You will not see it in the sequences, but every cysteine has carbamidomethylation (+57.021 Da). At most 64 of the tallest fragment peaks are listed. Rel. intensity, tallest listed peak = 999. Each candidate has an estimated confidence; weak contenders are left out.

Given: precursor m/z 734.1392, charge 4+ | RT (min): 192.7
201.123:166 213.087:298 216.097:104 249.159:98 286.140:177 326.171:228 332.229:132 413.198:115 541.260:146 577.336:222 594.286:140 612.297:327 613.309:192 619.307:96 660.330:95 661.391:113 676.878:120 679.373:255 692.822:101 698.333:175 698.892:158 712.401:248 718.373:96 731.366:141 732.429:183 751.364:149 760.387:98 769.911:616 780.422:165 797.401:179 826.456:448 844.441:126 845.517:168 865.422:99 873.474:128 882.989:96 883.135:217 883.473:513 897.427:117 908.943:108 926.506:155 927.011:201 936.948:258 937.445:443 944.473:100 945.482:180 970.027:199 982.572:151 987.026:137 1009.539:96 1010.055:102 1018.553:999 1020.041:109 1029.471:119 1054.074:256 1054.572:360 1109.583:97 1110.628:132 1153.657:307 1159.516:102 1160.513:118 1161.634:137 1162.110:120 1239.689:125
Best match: GDIPDLSQAPSSLLDALEQHLASLEGKK with an M+1 precursor [good, 90%]
Elemental formula: C127H210N34O45
Explained intensity: 64%
From protein: Phosphatidylinositol-binding clathrin assembly protein (PICALM, Q13492)
Ions assigned: 1018.553 [y19++], 769.911 [y14++], 883.473 [y25+++ 13C], 826.456 [y15++], 1054.572 [y20++ 13C], 612.297 [int. PDLSQA], 213.087 [int. PD], 1054.074 [y20++], 679.373 [y19+++], 712.401 [y13++], 326.171 [int. DIP], 883.135 [y25+++], 927.011 [y17++ 13C], 970.027 [y18++], 732.429 [y7+], 286.140 [b3+], 698.333 [b7+], 845.517 [y8+], 201.123 [int. LS], 926.506 [y17++], 982.572 [y9+], 541.260 [int. PDLSQ], 1161.634 [y22++], 332.229 [y3+], 1110.628 [y10+], 1239.689 [y11+], 676.878 [y12++], 897.427 [b9+], 661.391 [y6+], 216.097 [int. SQ], 1010.055 [y19-NH3++], 1109.583 [y21-NH3++], 882.989 [y16++], 1009.539 [y19-H2O++]

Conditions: The biological source of the sample is Homo sapiens. Peptides were produced with trypsin as the protease. Fragmentation by HCD.